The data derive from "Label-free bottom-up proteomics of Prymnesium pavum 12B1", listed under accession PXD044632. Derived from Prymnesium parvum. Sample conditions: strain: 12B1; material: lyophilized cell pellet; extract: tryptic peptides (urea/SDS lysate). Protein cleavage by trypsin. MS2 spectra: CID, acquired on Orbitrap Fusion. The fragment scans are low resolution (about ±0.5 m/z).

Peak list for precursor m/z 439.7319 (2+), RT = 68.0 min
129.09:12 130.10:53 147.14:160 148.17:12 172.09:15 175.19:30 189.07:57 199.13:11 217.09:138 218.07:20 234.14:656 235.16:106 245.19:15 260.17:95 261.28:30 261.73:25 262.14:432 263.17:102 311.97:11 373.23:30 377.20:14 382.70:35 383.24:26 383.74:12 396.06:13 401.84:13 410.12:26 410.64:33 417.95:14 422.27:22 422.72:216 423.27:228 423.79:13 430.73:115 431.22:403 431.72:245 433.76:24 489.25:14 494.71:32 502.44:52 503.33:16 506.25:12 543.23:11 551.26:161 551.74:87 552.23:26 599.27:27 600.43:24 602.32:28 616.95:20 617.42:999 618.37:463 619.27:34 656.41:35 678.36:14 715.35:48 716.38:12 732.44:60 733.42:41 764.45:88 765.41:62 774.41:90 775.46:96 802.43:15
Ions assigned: 130.10 -> y1-NH3, 147.14 -> y1, 234.14 -> a2, 260.17 -> y2, 262.14 -> b2, 373.23 -> y3, 382.70 -> y6^2, 431.22 -> precursor-H2O^2, 502.44 -> y4, 503.33 -> y4 isotope, 506.25 -> b4, 599.27 -> y5-H2O, 602.32 -> b5-NH3, 617.42 -> y5, 618.37 -> y5 isotope, 619.27 -> b5, 715.35 -> b6-NH3, 716.38 -> b6-NH3 isotope, 732.44 -> b6, 764.45 -> y6
Possible identities: {"NFDEILK": "99%"}
Mods: none; Elemental formula: C40H63N9O13; Calculated mass: 877.4545 Da; Error: -6.0 ppm; Matched intensity: 61%; Backbone bonds with an ion: 6 of 6; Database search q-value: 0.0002; Species: Prymnesium parvum; Neutral mass: 877.449 Da